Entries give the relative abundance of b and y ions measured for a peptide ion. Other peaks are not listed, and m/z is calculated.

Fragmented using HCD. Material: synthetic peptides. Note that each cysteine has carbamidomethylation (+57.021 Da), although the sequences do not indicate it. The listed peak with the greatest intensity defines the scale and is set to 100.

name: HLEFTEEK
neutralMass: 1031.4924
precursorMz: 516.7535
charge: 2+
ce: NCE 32
masses: [147.113, 251.150, 276.155, 314.658, 380.193, 405.198, 506.246, 527.261, 628.309, 653.314, 757.352, 782.357, 886.394, 895.441]
heights: [47, 100, 41, 1, 19, 10, 15, 15, 13, 20, 32, 67, 17, 50]
assignment: ["y1", "b2", "y2", "b5(2+)", "b3", "y3", "y4", "b4", "b5", "y5", "b6", "y6", "b7", "y7"]

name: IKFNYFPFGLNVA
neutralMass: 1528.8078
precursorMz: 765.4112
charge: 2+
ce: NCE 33
masses: [189.123, 242.186, 303.166, 389.255, 407.218, 416.250, 455.745, 473.272, 503.298, 529.279, 557.790, 614.332, 620.340, 666.361, 671.353, 717.393, 720.887, 813.429, 864.461, 910.482, 1057.551, 1114.572, 1227.656, 1341.699]
heights: [56, 33, 13, 18, 5, 6, 10, 2, 12, 100, 14, 6, 3, 35, 8, 62, 8, 92, 18, 9, 27, 89, 44, 48]
assignment: ["y2", "b2", "y3", "b3", "b6(2+)", "y4", "b7(2+)", "y5", "b4", "b8(2+)", "b9(2+)", "b10(2+)", "y6", "b5", "b11(2+)", "y7", "b12(2+)", "b6", "y8", "b7", "b8", "b9", "b10", "b11"]

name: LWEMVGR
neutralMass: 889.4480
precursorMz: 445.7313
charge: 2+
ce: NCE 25
masses: [175.119, 232.140, 300.171, 331.209, 389.189, 429.213, 462.249, 591.292, 777.371]
heights: [1, 4, 27, 5, 8, 5, 21, 100, 23]
assignment: ["y1", "y2", "b2", "y3", "y6(2+)", "b3", "y4", "y5", "y6"]

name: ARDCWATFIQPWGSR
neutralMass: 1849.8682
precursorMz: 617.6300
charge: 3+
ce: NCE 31
masses: [175.119, 301.656, 319.172, 343.172, 345.145, 380.663, 431.187, 503.203, 504.721, 505.252, 602.305, 730.363, 760.320, 843.447, 861.367, 990.516, 1008.436, 1091.563, 1121.520, 1249.578]
heights: [10, 13, 7, 1, 2, 2, 4, 1, 3, 11, 100, 28, 9, 7, 16, 5, 28, 4, 9, 5]
assignment: ["y1", "y5(2+)", "y3", "b3", "b5(2+)", "b6(2+)", "b7(2+)", "b4", "b8(2+)", "y4", "y5", "y6", "b6", "y7", "b7", "y8", "b8", "y9", "b9", "b10"]

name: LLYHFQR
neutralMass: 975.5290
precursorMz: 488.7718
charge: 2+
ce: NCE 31
masses: [175.119, 227.175, 294.156, 303.178, 375.688, 432.230, 450.246, 527.298, 587.305, 750.368, 863.452]
heights: [12, 27, 53, 8, 60, 29, 47, 2, 62, 100, 13]
assignment: ["y1", "b2", "y4(2+)", "y2", "y5(2+)", "y6(2+)", "y3", "b4", "y4", "y5", "y6"]

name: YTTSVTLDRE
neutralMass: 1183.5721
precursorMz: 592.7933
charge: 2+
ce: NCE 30
masses: [148.060, 265.118, 304.162, 366.166, 366.698, 419.188, 453.198, 460.738, 532.273, 633.320, 732.389, 819.421, 920.468, 1021.516]
heights: [27, 37, 13, 2, 3, 12, 3, 2, 18, 91, 35, 54, 100, 18]
assignment: ["y1", "b2", "y2", "b3", "y6(2+)", "y3", "b4", "y8(2+)", "y4", "y5", "y6", "y7", "y8", "y9"]

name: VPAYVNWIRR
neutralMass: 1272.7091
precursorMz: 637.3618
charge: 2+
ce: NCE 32
masses: [175.119, 197.128, 268.166, 331.220, 422.251, 431.229, 444.304, 503.783, 530.297, 539.301, 587.828, 630.383, 644.340, 744.426, 830.420, 843.495, 943.504, 1006.558, 1077.595, 1099.605, 1174.648]
heights: [43, 12, 10, 3, 3, 12, 2, 6, 4, 5, 100, 5, 3, 7, 1, 7, 2, 5, 8, 17, 3]
assignment: ["y1", "b2", "b3", "y2", "y6(2+)", "b4", "y3", "y7(2+)", "b5", "y8(2+)", "y9(2+)", "y4", "b6", "y5", "b7", "y6", "b8", "y7", "y8", "b9", "y9"]

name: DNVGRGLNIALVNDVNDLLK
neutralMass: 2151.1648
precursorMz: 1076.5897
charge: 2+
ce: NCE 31
masses: [147.113, 230.077, 260.197, 329.146, 373.281, 488.308, 505.773, 542.268, 562.315, 602.351, 611.849, 701.419, 712.374, 726.384, 816.446, 826.417, 890.453, 912.521, 930.489, 939.501, 946.995, 1010.538, 1019.076, 1029.557, 1123.622, 1142.642, 1213.679, 1222.690, 1336.733, 1451.760, 1550.828, 1779.898]
heights: [55, 45, 91, 55, 73, 36, 27, 18, 27, 55, 18, 73, 27, 36, 18, 27, 27, 18, 45, 64, 9, 91, 64, 27, 100, 18, 18, 91, 27, 55, 9, 18]
assignment: ["y1", "b2", "y2", "b3", "y3", "y4", "b10(2+)", "b5", "b11(2+)", "y5", "b12(2+)", "y6", "b7", "b14(2+)", "y7", "b8", "b17(2+)", "y17(2+)", "y8", "b9", "b18(2+)", "b10", "y19(2+)", "y9", "b11", "y10", "y11", "b12", "b13", "b14", "b15", "b17"]

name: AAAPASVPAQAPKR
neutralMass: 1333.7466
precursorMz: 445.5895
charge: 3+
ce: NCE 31
masses: [143.081, 175.119, 200.637, 214.119, 236.156, 300.185, 311.171, 335.703, 384.230, 400.267, 433.764, 471.304, 477.280, 512.799, 561.325, 596.844, 599.362, 670.399, 767.452, 866.521, 953.553, 1024.590]
heights: [46, 8, 2, 13, 2, 2, 2, 1, 100, 16, 10, 13, 16, 20, 19, 2, 8, 6, 80, 2, 8, 4]
assignment: ["b2", "y1", "y3(2+)", "b3", "y4(2+)", "y5(2+)", "b4", "y6(2+)", "y7(2+)", "y3", "y8(2+)", "y4", "y9(2+)", "y10(2+)", "y11(2+)", "y12(2+)", "y5", "y6", "y7", "y8", "y9", "y10"]

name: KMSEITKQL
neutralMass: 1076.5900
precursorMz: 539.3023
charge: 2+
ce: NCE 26
masses: [132.102, 260.160, 347.175, 388.255, 409.726, 473.755, 476.217, 489.303, 589.301, 602.387, 690.349, 731.430, 818.444, 946.503, 949.502]
heights: [2, 19, 2, 10, 2, 50, 6, 14, 16, 7, 17, 4, 100, 2, 27]
assignment: ["y1", "y2", "b3", "y3", "b7(2+)", "b8(2+)", "b4", "y4", "b5", "y5", "b6", "y6", "b7", "b8", "y8"]

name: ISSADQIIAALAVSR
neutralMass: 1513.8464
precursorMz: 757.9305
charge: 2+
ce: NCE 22
masses: [175.119, 201.123, 262.151, 288.155, 359.193, 361.219, 432.257, 474.219, 545.341, 602.278, 616.378, 657.872, 687.415, 701.388, 715.362, 800.499, 828.446, 899.483, 913.583, 970.520, 1041.641, 1083.604, 1154.642, 1156.668, 1227.706, 1253.710, 1314.738, 1340.742, 1401.770]
heights: [3, 8, 18, 2, 4, 14, 29, 13, 23, 18, 34, 15, 58, 11, 37, 100, 17, 10, 34, 12, 18, 10, 7, 21, 7, 6, 9, 2, 3]
assignment: ["y1", "b2", "y2", "b3", "b4", "y3", "y4", "b5", "y5", "b6", "y6", "y13(2+)", "y7", "y14(2+)", "b7", "y8", "b8", "b9", "y9", "b10", "y10", "b11", "b12", "y11", "y12", "b13", "y13", "b14", "y14"]

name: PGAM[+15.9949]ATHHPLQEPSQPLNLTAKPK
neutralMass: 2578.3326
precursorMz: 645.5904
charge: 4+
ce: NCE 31
masses: [147.113, 155.081, 226.119, 244.166, 329.218, 372.261, 373.154, 386.240, 386.522, 410.182, 429.536, 442.782, 443.298, 444.191, 458.708, 461.887, 490.898, 491.308, 515.250, 533.584, 544.345, 565.935, 579.280, 587.668, 643.801, 647.380, 657.429, 679.339, 682.298, 692.327, 735.843, 771.472, 799.873, 819.357, 848.399, 880.999, 884.556, 904.941, 961.963, 981.609, 1029.493, 1104.547, 1157.552, 1286.595, 1293.753]
heights: [6, 6, 5, 35, 2, 8, 3, 2, 2, 9, 11, 1, 11, 2, 2, 14, 8, 43, 11, 5, 31, 3, 26, 1, 100, 3, 21, 4, 13, 9, 27, 60, 74, 17, 2, 6, 10, 3, 3, 36, 3, 1, 2, 6, 2]
assignment: ["y1", "b2", "b3", "y2", "y6(2+)", "y3", "b4", "y7(2+)", "b11(3+)", "b8(2+)", "b12(3+)", "y8(2+)", "y4", "b5", "b9(2+)", "b13(3+)", "b14(3+)", "y9(2+)", "b10(2+)", "b15(3+)", "y5", "b16(3+)", "b11(2+)", "y16(3+)", "b12(2+)", "y12(2+)", "y6", "b19(3+)", "b7", "b13(2+)", "b14(2+)", "y7", "b15(2+)", "b8", "b16(2+)", "y16(2+)", "y8", "b17(2+)", "b18(2+)", "y9", "b10", "b21(2+)", "b11", "b12", "y12"]

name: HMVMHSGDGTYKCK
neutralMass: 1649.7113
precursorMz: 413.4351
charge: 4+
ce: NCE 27
masses: [147.113, 269.107, 299.655, 307.143, 318.641, 362.157, 368.175, 378.689, 384.842, 435.238, 448.181, 464.713, 476.692, 499.216, 502.209, 505.225, 508.229, 527.216, 576.759, 598.302, 636.274, 642.279, 699.349, 756.371, 871.398]
heights: [12, 44, 14, 58, 39, 6, 60, 55, 17, 42, 47, 27, 45, 97, 14, 17, 100, 18, 34, 34, 5, 12, 9, 12, 6]
assignment: ["y1", "b2", "y4(2+)", "y2", "b5(2+)", "b6(2+)", "b3", "y6(2+)", "y10(3+)", "y3", "b8(2+)", "y8(2+)", "b9(2+)", "b4", "b13(3+)", "y13(3+)", "y9(2+)", "b10(2+)", "y10(2+)", "y4", "b5", "y11(2+)", "y5", "y6", "y7"]

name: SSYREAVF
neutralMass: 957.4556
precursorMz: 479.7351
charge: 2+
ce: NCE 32
masses: [166.086, 175.071, 265.155, 312.143, 347.661, 494.236, 621.336, 623.278, 694.315, 784.399, 793.384, 871.431]
heights: [91, 7, 7, 2, 5, 7, 5, 19, 100, 19, 66, 4]
assignment: ["y1", "b2", "y2", "b5(2+)", "b6(2+)", "b4", "y5", "b5", "b6", "y6", "b7", "y7"]